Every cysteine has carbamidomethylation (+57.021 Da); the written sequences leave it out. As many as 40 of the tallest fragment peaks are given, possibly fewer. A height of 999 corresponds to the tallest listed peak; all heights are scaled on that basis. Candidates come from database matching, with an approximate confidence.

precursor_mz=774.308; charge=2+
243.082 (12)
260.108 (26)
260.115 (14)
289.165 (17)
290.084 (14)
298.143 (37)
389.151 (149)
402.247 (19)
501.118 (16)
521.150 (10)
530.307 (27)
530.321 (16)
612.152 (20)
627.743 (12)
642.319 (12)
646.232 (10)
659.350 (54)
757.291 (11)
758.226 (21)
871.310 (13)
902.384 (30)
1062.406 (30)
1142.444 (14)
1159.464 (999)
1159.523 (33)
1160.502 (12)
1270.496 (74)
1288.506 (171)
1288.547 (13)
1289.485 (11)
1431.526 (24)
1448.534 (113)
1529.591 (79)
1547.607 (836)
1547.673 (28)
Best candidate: VCEPCY[Phospho]EQLNR
P(correct): 99%
Chemical formula: C60H95N18O24PS2 | Monoisotopic mass: 1546.5946 Da | Matched intensity: 89% | Cleavages seen: 9 of 10 | Taxon: Homo sapiens | Neutral mass: 1546.601 Da
Peak identities: 289.165 y2; 402.247 y3; 530.307 y4; 659.350 y5; 902.384 y6; 1062.406 y7; 1159.464 y8; 1288.506 y9; 1448.534 y10; 260.108 b2; 389.151 b3; 646.232 b5; 642.319 y5-NH3; 1142.444 y8-NH3; 1270.496 y9-H2O; 1431.526 y10-NH3; 1547.607 prec; 290.084 internal CE; 758.226 internal PCY[Phospho]EQ; 871.310 internal PCY[Phospho]EQL

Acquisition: The sample is from Homo sapiens. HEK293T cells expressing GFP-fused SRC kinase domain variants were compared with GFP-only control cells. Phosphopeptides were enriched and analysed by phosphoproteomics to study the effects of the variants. Sample details: strain: HEK293T; material: cell lysate; extract: TiO2 phosphopeptide enrichment. Digestion protease: trypsin.